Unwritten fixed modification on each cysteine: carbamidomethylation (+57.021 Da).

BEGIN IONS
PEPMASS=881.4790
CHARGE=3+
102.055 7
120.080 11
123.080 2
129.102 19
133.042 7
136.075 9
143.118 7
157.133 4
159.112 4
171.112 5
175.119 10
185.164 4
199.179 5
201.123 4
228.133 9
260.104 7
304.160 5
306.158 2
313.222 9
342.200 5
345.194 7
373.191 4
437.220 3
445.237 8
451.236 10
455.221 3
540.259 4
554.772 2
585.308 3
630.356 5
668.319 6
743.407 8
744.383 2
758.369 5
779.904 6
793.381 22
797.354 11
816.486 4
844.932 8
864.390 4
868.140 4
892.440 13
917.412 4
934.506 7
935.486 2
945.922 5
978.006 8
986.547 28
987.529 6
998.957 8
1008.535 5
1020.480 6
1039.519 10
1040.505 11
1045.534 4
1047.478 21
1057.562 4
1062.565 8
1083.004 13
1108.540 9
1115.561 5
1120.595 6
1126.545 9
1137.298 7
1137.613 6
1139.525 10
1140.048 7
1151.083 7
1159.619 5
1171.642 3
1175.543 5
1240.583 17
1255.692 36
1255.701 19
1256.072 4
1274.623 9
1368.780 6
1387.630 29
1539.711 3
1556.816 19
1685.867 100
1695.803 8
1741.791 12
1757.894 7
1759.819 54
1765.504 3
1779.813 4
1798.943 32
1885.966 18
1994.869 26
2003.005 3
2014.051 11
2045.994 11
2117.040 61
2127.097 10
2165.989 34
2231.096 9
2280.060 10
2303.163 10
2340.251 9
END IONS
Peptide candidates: unknown
Observed mass: 2641.415 Da

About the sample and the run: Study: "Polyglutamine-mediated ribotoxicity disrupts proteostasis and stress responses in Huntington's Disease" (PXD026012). Species listed for the study: Homo sapiens and Mus musculus. Conditions of this sample: method: HCD, Orbitrap MS/MS peak list (MaxQuant). Peptides were generated by digestion with trypsin. Fragment peaks have been charge-reduced to 1+ wherever their charge could be determined.